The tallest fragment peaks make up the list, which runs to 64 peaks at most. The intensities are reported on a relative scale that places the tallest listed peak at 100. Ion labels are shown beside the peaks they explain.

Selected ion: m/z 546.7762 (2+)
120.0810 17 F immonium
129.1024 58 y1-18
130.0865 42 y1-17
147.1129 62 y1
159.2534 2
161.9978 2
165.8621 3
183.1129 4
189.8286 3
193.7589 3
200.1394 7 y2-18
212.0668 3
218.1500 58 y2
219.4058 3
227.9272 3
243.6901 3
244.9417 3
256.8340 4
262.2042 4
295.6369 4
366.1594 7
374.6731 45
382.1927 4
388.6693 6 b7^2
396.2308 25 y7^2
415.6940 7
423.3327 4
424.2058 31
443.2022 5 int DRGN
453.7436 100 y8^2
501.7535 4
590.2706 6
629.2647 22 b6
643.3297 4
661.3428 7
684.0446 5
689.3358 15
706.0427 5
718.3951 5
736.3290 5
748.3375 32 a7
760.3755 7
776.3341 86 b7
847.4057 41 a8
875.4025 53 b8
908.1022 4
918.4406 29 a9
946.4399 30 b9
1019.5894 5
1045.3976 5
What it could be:
  ADDRGNFVAK: confident
Modified residues: none | Monoisotopic mass: 1091.5360 Da | Cleavages seen: 6 of 9 | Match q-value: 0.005 | Species: Candidatus Thiodictyon

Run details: Derived from Candidatus Thiodictyon syntrophicum str. Cad16. Conditions of this sample: strain: Cad16T; genome: GCA_002813775.1; material: cells from in situ dialysis bag culture; medium: autotrophic Pfennig's medium II; setting: Lake Cadagno chemocline, in situ. Protein cleavage by trypsin. Acquisition: HCD on Q Exactive.